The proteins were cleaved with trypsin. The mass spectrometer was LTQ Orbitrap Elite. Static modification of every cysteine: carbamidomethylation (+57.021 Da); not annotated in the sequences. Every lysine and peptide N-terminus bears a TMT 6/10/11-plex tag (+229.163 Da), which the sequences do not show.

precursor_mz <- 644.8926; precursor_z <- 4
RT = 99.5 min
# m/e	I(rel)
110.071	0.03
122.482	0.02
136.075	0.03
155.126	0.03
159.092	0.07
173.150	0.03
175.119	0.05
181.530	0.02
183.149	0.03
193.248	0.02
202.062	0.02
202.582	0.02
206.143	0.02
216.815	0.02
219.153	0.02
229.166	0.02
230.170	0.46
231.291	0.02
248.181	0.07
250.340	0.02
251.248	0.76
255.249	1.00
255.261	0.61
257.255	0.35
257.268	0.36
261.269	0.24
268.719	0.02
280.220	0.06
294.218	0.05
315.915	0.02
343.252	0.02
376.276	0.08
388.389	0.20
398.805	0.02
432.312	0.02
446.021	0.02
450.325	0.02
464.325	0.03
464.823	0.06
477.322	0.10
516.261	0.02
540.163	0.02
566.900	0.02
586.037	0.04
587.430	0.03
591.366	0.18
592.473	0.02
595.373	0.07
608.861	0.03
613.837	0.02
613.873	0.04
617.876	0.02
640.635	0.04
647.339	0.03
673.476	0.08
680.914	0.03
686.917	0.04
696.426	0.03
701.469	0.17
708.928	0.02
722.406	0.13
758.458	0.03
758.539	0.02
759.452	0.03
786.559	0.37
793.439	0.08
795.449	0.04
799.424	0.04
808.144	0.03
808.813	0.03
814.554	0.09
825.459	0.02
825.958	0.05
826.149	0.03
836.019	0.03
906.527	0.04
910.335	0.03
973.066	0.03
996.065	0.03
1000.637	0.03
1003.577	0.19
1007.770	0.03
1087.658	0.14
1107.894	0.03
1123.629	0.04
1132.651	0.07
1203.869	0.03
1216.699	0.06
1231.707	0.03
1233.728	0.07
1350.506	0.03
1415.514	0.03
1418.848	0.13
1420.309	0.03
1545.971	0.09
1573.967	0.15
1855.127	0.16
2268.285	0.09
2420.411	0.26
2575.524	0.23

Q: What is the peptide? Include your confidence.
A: KNILCEKPLAMNTK
Est. probability: 0.99

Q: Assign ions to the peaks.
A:
mz,ion
230.170,whole tag
294.218,b1^2
376.276,y1
464.325,b4^2
477.322,y2
587.430,b1
591.366,y3
595.373,b9^3
608.861,b6^2
640.635,prec-NH3^4
647.339,internal CEK
673.476,a2
680.914,y8^2
701.469,b2
722.406,y4
786.559,a3
793.439,y5
814.554,b3
825.459,y10^2
836.019,b8^2
906.527,y6
1003.577,y7
1087.658,b5
1216.699,b6
1545.971,a7
1573.967,b7
1855.127,b10

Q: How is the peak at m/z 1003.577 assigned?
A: m/z 1003.577 is labelled y7, which refers to the last 7 residues (PLAMNTK), charge 1+.

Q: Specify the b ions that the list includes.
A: b1, b2, b3, b4, b5, b6, b7, b8, b9 and b10.